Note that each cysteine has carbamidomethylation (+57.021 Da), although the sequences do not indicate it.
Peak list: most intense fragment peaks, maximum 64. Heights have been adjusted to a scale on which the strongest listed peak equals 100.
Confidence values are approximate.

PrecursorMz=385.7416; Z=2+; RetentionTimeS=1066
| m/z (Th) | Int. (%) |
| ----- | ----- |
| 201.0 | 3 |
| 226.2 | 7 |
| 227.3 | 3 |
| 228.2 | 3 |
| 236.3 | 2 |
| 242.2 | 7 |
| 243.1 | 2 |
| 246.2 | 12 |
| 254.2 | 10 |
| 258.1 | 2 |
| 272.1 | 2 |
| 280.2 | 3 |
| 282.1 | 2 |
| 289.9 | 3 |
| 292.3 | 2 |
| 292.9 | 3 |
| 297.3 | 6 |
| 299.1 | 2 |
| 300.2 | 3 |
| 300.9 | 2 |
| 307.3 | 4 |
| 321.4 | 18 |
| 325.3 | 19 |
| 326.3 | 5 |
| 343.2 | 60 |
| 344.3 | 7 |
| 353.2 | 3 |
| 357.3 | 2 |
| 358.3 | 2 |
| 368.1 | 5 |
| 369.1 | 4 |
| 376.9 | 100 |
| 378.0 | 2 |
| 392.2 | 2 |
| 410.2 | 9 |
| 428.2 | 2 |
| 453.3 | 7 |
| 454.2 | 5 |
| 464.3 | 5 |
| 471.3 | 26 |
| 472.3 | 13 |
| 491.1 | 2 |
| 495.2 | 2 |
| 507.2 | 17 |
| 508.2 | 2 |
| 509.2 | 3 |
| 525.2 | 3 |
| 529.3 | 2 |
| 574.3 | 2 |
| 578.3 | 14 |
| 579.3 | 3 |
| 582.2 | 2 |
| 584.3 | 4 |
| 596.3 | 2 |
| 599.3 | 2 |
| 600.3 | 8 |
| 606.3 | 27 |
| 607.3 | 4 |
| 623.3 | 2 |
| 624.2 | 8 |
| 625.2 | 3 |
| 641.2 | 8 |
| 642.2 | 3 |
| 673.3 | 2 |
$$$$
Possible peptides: {"EGIKPVK": 0.99}
Modifications: none | Calculated monoisotopic mass: 769.4698 Da | Error: -1.5 ppm | Bonds covered: 6 of 6 | Taxon: Bacillus subtilis | Observed mass: 769.469 Da
Ions assigned:
246.2,y2
343.2,y3
471.3,y4
584.3,y5
641.2,y6
321.4,y6^2
300.2,b3
525.2,b5
624.2,b6
325.3,y3-18
410.2,b4-18
507.2,b5-18
606.3,b6-18
376.9,parent-18^2
625.2,b6 M+1
642.2,y6 M+1

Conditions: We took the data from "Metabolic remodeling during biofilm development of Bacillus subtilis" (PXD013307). Biological source: Bacillus subtilis subsp. subtilis NCIB 3610 = ATCC 6051 = DSM 10. Conditions of this sample: strain: NCIB 3610; material: pellicle biofilm cells; time: 28 h. Protease used: trypsin. For these spectra the fragmentation method was HCD. The fragment scans are low resolution (about ±0.5 m/z).